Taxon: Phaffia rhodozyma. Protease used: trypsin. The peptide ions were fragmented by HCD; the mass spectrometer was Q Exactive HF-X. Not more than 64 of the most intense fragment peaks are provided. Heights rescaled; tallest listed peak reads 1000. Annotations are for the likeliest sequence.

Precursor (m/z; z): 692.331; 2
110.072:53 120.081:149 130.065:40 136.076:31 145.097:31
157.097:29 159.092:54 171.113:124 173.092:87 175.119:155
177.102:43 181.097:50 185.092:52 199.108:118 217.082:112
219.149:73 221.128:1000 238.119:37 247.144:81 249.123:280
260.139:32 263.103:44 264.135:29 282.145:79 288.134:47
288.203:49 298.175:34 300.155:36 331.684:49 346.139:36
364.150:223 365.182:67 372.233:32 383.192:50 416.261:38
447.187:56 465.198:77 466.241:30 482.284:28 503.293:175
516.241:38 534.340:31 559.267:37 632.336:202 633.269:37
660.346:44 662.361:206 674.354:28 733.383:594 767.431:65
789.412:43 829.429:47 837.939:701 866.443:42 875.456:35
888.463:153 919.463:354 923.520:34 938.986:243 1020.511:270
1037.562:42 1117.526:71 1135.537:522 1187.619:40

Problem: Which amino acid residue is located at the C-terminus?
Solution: It is arginine (R).

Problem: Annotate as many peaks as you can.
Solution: {"y1 +R": 175.119, "y2 +L": 288.203, "y3 +Q": 416.261, "y4 +S": 503.293, "y5 +E": 632.336, "y6 +T": 733.383, "y7 +W": 919.463, "y8 +T": 1020.511, "y9 +D": 1135.537, "b2 +TF": 249.123, "b3 +D": 364.150, "b4 +T": 465.198, "y9-H2O": 1117.526, "y9-H2O++": 559.267, "b3-H2O": 346.139, "b4-H2O": 447.187, "b5-H2O": 633.269, "a2": 221.128, "int DT": 217.082, "int TW-CO": 260.139, "int FD": 263.103, "int TW": 288.134, "immonium F": 120.081, "immonium W": 159.092}

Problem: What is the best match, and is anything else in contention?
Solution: TFDTWTESQLR
Conf.: 99%
Further peaks fit a co-eluting peptide: VFVNGVWVGIHR/2 at m/z 691.89, with b2 247.144, y4 482.284, y6 767.431, y8 923.520, y9 1037.562